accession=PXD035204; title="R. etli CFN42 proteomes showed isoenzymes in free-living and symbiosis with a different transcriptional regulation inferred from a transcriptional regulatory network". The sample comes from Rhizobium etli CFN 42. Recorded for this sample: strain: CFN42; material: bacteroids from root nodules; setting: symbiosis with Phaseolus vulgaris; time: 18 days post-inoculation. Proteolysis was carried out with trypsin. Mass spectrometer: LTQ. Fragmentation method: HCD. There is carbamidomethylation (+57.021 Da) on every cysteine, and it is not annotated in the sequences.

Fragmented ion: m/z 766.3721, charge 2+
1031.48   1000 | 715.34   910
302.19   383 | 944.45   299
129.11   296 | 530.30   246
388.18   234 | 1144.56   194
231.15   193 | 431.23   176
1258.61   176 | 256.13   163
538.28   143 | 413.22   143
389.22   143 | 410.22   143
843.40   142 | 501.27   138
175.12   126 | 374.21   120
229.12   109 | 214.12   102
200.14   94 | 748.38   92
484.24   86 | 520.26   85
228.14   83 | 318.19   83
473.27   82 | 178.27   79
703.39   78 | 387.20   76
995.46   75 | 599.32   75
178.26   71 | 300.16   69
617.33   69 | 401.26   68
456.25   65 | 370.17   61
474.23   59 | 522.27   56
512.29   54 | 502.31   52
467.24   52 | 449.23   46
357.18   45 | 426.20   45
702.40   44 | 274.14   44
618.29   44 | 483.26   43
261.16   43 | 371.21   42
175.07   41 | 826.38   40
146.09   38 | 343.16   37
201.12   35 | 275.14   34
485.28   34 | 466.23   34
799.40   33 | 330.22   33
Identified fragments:
b2 175.07
y1 175.12
NI-CO internal 200.14
IS internal 201.12
VN internal 214.12
NI internal 228.14
b3-H2O 256.13
b3 274.14
b4-H2O 370.17
y3 387.20
b4 388.18
PGSSP internal 426.20
a5 473.27
y4 474.23
b5-H2O 483.26
b5-NH3 484.24
b5 501.27
y6 618.29
y7 715.34
b8-H2O 799.40
y8-NH3 826.38
y8 843.40
y9 944.45
y10 1031.48
y11 1144.56
y12 1258.61
What it could be:
1) SSVNISTQPGSSPDR	99%
Modified residues: none
Calculated mass: 1530.7274 Da
Error: +1.5 ppm
Share of listed intensity explained: 54%
Bond coverage: 11 of 14
Observed mass: 1530.730 Da